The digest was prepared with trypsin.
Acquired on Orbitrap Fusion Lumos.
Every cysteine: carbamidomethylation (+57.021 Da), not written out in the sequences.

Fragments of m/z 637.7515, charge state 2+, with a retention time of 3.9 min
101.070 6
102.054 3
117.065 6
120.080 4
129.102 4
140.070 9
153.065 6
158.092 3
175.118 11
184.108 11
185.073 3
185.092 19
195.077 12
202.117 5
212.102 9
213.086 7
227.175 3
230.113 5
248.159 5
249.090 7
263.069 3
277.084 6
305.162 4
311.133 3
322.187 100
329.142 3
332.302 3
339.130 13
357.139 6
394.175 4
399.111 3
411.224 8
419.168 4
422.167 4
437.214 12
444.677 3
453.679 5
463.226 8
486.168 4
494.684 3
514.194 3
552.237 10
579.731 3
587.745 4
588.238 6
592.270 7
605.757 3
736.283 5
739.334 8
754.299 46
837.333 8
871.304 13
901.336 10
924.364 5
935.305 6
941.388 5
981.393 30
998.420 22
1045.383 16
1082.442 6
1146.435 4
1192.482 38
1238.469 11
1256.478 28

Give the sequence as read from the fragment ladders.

The precursor sits at m/z 637.7515 with charge 2+, so the neutral mass is 1273.488 Da.

y ladder, starting at 19.018 for water plus a proton, read from the C-terminus:
y1 175.118: +156.100 = R
y2 322.187: +147.069 = F
y3 437.214: +115.027 = D
y4 552.237: +115.023 = D
y6 754.299: +202.062 = tentatively A + M, or D + S, order unknown
y7 901.336: +147.037 = M(+15.99)
y9 1045.383: +144.047 = tentatively G + S, order unknown
y10 1146.435: +101.052 = T
Final y -> MH+: 128.06 = Q

That gives QT(144.047 Da)M(+15.99)(202.062 Da)DDFR; these steps do not settle the rest.

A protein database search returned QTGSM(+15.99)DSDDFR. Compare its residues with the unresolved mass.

GS accounts for the 144.047 gap (calc. 144.053).
DS accounts for the 202.062 gap (calc. 202.059).
Its calculated mass is 1273.488 Da, and the precursor gives 1273.488.

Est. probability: 99%
Identified fragments: 101.070 a(1) | 120.080 imm(F) | 158.092 y(1)-NH3 | 175.118 y(1) | 202.117 a(2) | 212.102 b(2)-H2O | 213.086 b(2)-NH3 | 230.113 b(2) | 263.069 int M(+15.99)D | 305.162 y(2)-NH3 | 311.133 y(5)-H2O++ | 322.187 y(2) | 357.139 b(4)-NH3 | 437.214 y(3) | 486.168 y(8)-NH3++ | 494.684 y(8)++ | 514.194 y(9)-H2O++ | 552.237 y(4) | 736.283 y(6)-H2O | 754.299 y(6) | 837.333 y(7)-CH4SO | 901.336 y(7) | 924.364 y(8)-CH4SO | 935.305 b(9)-H2O | 981.393 y(9)-CH4SO | 1045.383 y(9) | 1082.442 y(10)-CH4SO | 1146.435 y(10)